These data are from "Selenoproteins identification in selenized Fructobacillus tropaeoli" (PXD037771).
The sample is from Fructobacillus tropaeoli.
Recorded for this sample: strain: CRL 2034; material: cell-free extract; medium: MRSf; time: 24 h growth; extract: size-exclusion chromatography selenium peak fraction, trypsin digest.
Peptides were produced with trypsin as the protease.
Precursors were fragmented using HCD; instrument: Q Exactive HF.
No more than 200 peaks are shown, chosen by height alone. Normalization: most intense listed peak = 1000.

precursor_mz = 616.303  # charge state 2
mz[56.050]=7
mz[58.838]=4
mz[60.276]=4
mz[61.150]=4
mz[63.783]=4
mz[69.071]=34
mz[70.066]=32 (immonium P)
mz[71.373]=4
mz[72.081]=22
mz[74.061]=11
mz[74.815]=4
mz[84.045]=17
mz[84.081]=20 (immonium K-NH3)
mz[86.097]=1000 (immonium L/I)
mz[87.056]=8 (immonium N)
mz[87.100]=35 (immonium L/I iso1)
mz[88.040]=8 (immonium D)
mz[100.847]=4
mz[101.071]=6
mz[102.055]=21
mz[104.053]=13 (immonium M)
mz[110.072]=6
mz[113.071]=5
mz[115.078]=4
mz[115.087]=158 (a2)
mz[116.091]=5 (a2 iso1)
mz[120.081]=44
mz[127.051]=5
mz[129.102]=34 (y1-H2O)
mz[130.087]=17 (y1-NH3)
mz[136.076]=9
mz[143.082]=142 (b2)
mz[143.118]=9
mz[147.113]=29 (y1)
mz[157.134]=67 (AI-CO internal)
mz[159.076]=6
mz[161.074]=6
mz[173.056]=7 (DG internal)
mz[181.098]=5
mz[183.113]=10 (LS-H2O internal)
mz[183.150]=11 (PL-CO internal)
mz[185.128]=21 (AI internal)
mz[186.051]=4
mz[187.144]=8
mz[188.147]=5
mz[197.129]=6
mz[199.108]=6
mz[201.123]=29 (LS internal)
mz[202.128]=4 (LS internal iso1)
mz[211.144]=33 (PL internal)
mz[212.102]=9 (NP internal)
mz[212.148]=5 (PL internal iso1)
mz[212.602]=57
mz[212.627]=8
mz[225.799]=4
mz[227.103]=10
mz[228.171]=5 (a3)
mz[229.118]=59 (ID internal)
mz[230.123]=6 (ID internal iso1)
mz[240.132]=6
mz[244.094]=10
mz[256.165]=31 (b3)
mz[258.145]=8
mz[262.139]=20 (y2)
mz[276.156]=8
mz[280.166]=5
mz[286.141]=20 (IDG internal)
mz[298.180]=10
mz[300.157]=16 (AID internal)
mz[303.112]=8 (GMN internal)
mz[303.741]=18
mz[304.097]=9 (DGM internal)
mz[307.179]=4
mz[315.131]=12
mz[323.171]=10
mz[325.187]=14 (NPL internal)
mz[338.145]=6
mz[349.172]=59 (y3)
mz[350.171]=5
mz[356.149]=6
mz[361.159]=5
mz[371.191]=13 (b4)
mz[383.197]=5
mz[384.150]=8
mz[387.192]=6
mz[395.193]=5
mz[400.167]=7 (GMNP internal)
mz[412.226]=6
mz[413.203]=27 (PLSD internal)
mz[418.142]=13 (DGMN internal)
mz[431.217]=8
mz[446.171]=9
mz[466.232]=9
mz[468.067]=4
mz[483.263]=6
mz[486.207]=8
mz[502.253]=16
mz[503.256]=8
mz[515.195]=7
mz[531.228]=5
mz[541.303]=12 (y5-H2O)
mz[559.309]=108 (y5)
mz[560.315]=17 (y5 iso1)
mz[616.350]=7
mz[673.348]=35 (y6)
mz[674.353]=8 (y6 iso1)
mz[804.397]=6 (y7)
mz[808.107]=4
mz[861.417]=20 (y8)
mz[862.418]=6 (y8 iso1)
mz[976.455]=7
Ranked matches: {"AAIDGMNPLSDK": "99%"}
Chemical formula: C51H86N14O19S; Calculated mass: 1230.5914 Da; Share of listed intensity explained: 79%; Observed mass: 1230.591 Da